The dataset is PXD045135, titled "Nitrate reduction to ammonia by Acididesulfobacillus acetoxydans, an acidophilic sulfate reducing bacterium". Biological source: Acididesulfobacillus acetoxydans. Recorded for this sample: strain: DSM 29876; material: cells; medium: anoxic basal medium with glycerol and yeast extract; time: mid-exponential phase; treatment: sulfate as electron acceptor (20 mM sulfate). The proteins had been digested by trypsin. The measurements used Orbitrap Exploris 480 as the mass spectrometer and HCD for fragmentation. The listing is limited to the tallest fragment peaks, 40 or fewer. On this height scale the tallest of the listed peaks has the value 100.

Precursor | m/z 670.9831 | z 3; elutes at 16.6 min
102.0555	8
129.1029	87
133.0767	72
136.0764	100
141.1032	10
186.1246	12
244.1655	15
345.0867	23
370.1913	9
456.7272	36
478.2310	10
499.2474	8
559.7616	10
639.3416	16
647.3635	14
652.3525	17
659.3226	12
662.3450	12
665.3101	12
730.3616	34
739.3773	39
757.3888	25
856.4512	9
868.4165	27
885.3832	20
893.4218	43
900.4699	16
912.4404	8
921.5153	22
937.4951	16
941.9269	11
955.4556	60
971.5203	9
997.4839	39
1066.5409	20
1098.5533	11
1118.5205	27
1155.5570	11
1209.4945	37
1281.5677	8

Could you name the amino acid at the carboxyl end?
Residue: lysine (K).

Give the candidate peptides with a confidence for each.
1. KLGDGGMAYYSESGYREK: almost certain

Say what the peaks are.
y5 (652.3525), y6 +S (739.3773), y6++ (370.1913), y7 +E (868.4165), y8 +S (955.4556), y8++ (478.2310), y9 +Y (1118.5205), y9++ (559.7616), y10 +Y (1281.5677), y16++ (885.3832), y17++ +L (941.9269), b7 (659.3226), b8 +A (730.3616), b9 +Y (893.4218), y1-H2O (129.1029), b3-H2O++ (141.1032), p-NH3+++ (665.3101), imm(E) (102.0555), imm(Y) (136.0764)

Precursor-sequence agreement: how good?
theoretical_mz=670.9790; error=+6.1 ppm.

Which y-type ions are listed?
y5, y6, y7, y8, y9, y10, y16 and y17.